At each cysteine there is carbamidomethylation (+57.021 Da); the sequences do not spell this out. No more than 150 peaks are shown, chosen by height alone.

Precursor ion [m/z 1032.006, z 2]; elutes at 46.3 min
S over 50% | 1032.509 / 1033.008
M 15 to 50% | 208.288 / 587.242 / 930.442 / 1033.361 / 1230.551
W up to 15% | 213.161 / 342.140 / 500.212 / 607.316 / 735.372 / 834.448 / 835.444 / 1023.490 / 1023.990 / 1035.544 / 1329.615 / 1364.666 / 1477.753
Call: LVEAGHQVTVVDDLSTGHAD (strong)
Chemical formula: C87H139N25O33
Calculated monoisotopic mass: 2061.9967 Da
Cleavages seen: 7 of 19
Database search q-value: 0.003
From protein: UDP-glucose 4-epimerase (RAM_12280, A0A9R0U7S7)
Protein's organism: Amycolatopsis mediterranei
Precursor neutral mass: 2061.997 Da
Specificity: one end was not made by the enzyme
Order not fixed by the main ion series: L1-V2, E3-H6, T9-L14, T16-G17, H18-D20
Peak labels: [(213.161, "b2+"), (342.140, "y3+"), (500.212, "y5+"), (587.242, "y6+"), (607.316, "b6+"), (735.372, "b7+"), (834.448, "b8+"), (835.444, "b8+ iso1"), (1023.490, "parent-NH3++"), (1023.990, "parent-NH3++ iso1")]

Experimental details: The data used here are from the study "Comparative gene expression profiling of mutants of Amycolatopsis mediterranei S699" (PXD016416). In terms of species, the sample is from Amycolatopsis mediterranei S699. The digest was prepared with trypsin. Instrument | Q Exactive.